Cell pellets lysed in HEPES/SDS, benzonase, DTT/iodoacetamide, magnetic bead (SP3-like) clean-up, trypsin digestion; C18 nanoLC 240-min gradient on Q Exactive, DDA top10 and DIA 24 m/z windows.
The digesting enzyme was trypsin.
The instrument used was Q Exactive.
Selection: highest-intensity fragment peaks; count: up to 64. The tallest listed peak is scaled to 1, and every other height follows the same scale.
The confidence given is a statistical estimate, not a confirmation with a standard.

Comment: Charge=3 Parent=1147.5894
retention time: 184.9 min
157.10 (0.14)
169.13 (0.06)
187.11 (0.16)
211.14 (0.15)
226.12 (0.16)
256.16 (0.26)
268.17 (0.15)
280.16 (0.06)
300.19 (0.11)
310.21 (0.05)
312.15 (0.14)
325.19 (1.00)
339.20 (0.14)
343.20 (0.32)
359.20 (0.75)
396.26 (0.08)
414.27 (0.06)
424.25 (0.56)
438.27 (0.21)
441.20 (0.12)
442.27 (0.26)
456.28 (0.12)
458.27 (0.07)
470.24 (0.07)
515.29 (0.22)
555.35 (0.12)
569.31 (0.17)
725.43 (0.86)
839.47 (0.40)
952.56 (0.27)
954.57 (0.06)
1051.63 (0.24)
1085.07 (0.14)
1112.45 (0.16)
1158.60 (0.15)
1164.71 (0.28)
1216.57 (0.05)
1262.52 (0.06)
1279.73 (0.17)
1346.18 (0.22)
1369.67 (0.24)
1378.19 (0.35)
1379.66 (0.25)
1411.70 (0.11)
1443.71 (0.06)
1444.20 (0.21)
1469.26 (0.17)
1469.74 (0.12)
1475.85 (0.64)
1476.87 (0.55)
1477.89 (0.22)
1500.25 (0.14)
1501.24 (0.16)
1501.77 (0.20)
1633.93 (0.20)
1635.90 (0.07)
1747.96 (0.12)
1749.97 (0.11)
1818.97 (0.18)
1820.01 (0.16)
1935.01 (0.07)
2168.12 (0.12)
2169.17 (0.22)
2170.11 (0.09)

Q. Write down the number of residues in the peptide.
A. 33 residues in total.

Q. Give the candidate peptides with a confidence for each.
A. GVVSVIMPVEDM[Oxidation]PHDANGTPVDIVLNPLGVPSR
Confidence: strong

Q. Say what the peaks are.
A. y3 = 359.20, y4 = 458.27, y5 = 515.29, y7 = 725.43, y8 = 839.47, y9 = 952.56, y10 = 1051.63, y11 = 1164.71, y12 = 1279.73, y14 = 1475.85, y16 = 1633.93, y17 = 1747.96, y21 = 2168.12, y26²⁺ = 1378.19, y27²⁺ = 1443.71, y28²⁺ = 1500.25, b2 = 157.10, b3 = 256.16, b4 = 343.20, b5 = 442.27, b6 = 555.35, y26-NH3²⁺ = 1369.67, y27-CH4SO²⁺ = 1411.70, b4-H2O = 325.19, b5-H2O = 424.25, a5 = 414.27, internal VS = 187.11, internal PL = 211.14, internal PLG = 268.17, internal SVI = 300.19, internal PVD = 312.15, internal LNPL = 438.27, internal PVED = 441.20, y27²⁺+i = 1444.20

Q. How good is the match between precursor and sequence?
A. Compared with the calculated m/z (1147.5899), the error amounts to -0.5 ppm.